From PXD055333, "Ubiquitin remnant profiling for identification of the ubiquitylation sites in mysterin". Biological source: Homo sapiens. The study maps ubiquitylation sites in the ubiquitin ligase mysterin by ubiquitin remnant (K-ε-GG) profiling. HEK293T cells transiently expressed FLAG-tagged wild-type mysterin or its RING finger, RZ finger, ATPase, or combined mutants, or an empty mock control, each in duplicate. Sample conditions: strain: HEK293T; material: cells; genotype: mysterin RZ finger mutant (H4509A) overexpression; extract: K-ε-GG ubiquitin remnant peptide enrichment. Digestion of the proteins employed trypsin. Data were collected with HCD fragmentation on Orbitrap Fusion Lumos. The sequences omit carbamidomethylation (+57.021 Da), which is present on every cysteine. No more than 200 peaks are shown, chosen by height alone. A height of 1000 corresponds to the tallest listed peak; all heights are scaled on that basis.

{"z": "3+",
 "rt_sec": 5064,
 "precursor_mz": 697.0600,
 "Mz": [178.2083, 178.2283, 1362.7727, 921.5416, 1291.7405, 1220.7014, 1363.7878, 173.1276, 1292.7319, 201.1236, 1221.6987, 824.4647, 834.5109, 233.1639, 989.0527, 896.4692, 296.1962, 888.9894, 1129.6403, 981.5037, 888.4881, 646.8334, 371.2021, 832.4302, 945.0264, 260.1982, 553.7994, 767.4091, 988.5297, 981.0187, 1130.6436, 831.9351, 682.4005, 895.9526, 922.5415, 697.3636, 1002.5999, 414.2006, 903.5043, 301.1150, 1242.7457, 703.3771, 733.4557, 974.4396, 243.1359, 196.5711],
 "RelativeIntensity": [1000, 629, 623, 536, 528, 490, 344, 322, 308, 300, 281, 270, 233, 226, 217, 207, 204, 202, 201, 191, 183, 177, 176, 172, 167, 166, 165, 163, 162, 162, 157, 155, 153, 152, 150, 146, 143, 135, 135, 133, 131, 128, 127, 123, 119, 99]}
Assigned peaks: 260.1982 y2+ +LK | 733.4557 y6+ | 834.5109 y7+ +T | 921.5416 y8+ +S | 1220.7014 y10+ +GK[+114.0429] | 1291.7405 y11+ +A | 1362.7727 y12+ +A | 888.4881 y16++ | 945.0264 y17++ +I | 201.1236 b2+ +IS | 296.1962 b3-H2O+ | 173.1276 a2+ | 243.1359 int. IE | 301.1150 int. EGN | 371.2021 int. AGK[+114.0429] | 414.2006 int. IEGN | 888.9894 y16++ isotope | 922.5415 y8+ isotope | 1221.6987 y10+ isotope | 1363.7878 y12+ isotope
Proposed peptide: ISIEGNIAAGK[+114.0429]STFVNILK [99%]
Modified residues: a diglycine remnant of ubiquitin on K11; Formula: C93H157N25O29; Calculated monoisotopic mass: 2088.1579 Da; Precursor mass error: +0.1 ppm; Matched intensity: 48%; Bond coverage: 9 of 18; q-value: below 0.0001; Organism: Homo sapiens